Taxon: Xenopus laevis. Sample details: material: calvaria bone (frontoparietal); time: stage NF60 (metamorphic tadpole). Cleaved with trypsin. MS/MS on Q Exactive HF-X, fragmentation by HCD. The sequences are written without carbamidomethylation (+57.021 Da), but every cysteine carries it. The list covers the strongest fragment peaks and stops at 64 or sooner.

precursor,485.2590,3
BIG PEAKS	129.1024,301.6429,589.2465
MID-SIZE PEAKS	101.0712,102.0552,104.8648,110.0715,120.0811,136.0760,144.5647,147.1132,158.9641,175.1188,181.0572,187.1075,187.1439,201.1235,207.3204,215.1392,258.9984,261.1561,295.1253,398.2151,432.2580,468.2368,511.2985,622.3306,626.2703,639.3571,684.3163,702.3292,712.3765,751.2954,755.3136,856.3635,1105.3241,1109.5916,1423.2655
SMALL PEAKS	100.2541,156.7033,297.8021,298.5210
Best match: TDKEDIIQLHNK
Confidence: confident
Mods: none
Monoisotopic mass: 1452.7573 Da
Precursor error: -1.4 ppm
Intensity explained: 45%
Bond coverage: 8 of 11
Precursor neutral mass: 1452.755 Da
Residues whose order the peaks leave open: T1-K3, E4-D5
Peaks accounted for: y1-H2O (129.1024), b5 (589.2465), b6 (702.3292), y3 (398.2151), imm. H (110.0715), y4 (511.2985), y5 (639.3571), y2 (261.1561), y5-NH3 (622.3306), imm. E (102.0552), b6-H2O (684.3163), imm. Q (101.0712), y1 (147.1132), y9 (1109.5916), b5(2+) (295.1253)